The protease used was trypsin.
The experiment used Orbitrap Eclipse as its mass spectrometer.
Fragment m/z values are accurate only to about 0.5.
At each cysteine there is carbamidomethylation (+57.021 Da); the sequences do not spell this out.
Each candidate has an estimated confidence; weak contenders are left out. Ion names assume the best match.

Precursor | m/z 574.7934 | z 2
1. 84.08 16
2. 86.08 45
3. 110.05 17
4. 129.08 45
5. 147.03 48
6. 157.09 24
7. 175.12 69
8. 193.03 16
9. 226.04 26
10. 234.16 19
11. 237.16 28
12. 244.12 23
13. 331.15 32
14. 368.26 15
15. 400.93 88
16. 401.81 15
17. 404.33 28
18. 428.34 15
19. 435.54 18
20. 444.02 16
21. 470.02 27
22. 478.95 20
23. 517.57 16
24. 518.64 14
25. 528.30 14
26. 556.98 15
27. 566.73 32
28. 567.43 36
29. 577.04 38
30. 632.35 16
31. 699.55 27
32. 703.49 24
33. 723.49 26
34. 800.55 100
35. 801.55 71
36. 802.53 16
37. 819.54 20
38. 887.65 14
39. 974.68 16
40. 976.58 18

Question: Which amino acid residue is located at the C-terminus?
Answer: K, that is, lysine.

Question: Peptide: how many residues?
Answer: A total of 12 residues.

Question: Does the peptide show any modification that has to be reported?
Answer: No reportable modification.

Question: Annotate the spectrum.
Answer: y4 404.33, y7 703.49, y8 800.55, y8²⁺ 400.93, y9 887.65, y10 974.68, b2 175.12, y1-H2O 129.08, y10-H2O²⁺ 478.95, b2-H2O 157.09, b3-H2O 244.12, b4-H2O 331.15, b5-H2O 428.34, a2 or y1 147.03, y2 or a3 234.16, b7 or y6 632.35, p-NH3²⁺ 566.73, imm. L/I 86.08

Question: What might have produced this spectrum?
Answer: SSSSPADIGLSK
Estimated probability: 99%